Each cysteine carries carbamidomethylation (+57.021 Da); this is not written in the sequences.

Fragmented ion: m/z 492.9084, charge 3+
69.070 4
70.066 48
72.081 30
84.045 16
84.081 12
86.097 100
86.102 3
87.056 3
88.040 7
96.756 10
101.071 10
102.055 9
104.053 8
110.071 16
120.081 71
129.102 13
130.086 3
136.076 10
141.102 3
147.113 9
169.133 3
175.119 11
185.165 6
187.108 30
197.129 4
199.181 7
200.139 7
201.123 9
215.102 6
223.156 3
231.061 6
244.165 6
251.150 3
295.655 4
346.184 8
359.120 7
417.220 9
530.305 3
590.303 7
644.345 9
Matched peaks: {"y1": 175.119, "y3": 417.220, "y4": 530.305, "y5": 644.345, "b2": 215.102, "a1": 88.040, "a2": 187.108, "int(DD)": 231.061, "int(DDQ)": 359.120, "immonium V": 72.081, "immonium Q-NH3": 84.045, "immonium L/I": 86.097, "immonium N": 87.056, "immonium Q": 101.071, "immonium F": 120.081}
Suggested sequence: DVDDQIFNIQNR [90%]
Elemental formula: C62H97N19O23; Calculated mass: 1475.7005 Da; Matched intensity: 60%; Protein: Tubulin beta chain (TRIADDRAFT_22309, B3RS67); Residues: 328-339; Residues whose order the peaks leave open: D1-V2, D3-F7, Q10-N11

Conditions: Taxonomy: Trichoplax sp. H2. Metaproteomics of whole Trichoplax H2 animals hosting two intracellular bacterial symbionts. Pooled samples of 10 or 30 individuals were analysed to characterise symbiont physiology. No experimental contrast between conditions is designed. Sample details: material: whole animals. The proteins were cleaved with trypsin. Mass spectrometer: Q Exactive. Fragmentation method: HCD.